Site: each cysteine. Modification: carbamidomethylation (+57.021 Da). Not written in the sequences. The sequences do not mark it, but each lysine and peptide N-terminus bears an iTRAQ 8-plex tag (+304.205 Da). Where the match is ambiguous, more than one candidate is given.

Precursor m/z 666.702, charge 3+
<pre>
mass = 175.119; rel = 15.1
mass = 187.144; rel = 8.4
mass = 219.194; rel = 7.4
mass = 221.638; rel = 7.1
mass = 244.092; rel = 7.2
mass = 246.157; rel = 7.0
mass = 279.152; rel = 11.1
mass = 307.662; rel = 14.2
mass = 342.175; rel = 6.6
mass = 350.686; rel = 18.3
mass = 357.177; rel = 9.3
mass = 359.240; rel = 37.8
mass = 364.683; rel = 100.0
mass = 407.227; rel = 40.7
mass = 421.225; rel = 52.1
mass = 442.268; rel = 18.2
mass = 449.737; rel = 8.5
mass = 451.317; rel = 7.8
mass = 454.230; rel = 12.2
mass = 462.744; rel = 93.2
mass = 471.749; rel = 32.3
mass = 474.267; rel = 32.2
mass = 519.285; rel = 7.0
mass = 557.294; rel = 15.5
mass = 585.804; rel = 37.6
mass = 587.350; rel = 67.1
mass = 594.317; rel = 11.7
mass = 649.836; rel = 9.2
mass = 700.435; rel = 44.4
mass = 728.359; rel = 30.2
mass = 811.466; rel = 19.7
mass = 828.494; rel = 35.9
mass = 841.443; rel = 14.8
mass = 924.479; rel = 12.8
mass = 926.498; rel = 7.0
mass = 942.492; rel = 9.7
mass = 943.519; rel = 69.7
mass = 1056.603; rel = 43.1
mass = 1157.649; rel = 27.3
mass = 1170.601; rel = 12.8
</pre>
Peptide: HDGNLTLDQIIDIAR (0.99)
PTMs: only the fixed ones; Molecular formula: C79[13C]7H144N25[15N]O28; Theoretical neutral mass: 1997.0849 Da; Bonds covered: 14 of 14; Protein: 60S ribosomal protein L12 (PTTT1_LOCUS18237, A0A8J9TB18); Protein positions: 99-113; Residues the ladder does not order: none
Peak annotations: y1 = 175.12 | b1²⁺ = 221.64 | int(DQ) = 244.09 | y2 = 246.16 | b2²⁺ = 279.15 | b3²⁺ = 307.66 | int(LDQ) = 357.18 | y3 = 359.24 | b4²⁺ = 364.68 | b5²⁺ = 421.23 | b1 = 442.27 | b6-H2O²⁺ = 462.74 | b6²⁺ = 471.75 | y4 = 474.27 | b7-H2O²⁺ = 519.29 | b2 = 557.29 | b8²⁺ = 585.80 | y5 = 587.35 | b9²⁺ = 649.84 | y6 = 700.44 | b4 = 728.36 | y7-NH3 = 811.47 | y7 = 828.49 | b5 = 841.44 | b6-H2O = 924.48 | y8-NH3 = 926.50 | b6 = 942.49 | y8 = 943.52 | y9 = 1056.60 | y10 = 1157.65 | b8 = 1170.60

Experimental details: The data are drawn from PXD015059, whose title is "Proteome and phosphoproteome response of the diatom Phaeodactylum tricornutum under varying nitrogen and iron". Sampled organism(s): Phaeodactylum tricornutum. Sample details: material: cells. Digestion: trypsin. Data acquired on LTQ Orbitrap Velos.